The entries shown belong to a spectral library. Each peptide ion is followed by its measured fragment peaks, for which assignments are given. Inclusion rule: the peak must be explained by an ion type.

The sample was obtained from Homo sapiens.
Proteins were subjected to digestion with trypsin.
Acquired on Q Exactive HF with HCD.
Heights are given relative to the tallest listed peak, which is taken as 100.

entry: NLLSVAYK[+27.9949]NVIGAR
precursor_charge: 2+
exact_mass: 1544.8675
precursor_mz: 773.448
mzs: [136.076, 143.119, 171.114, 173.130, 175.120, 183.114, 199.182, 200.141, 201.124, 227.175, 228.136, 229.125, 286.146, 303.179, 341.223, 410.246, 416.261, 428.250, 629.364, 785.471, 948.523, 1019.565, 1118.610, 1205.669]
intensities: [78, 37, 14, 18, 100, 16, 31, 78, 36, 23, 70, 18, 15, 26, 46, 27, 16, 15, 24, 26, 57, 97, 33, 78]
ion: ["Y immonium", "int VA-CO", "int VA", "int LS-CO", "y1", "int LS-H2O", "int LL-CO", "a2", "int LS", "int LL", "b2", "y2-NH3", "y3-NH3", "y3", "b3", "b4-H2O", "y4", "b4", "y6", "y7", "y8", "y9", "y10", "y11"]
Estimated confidence: 0.90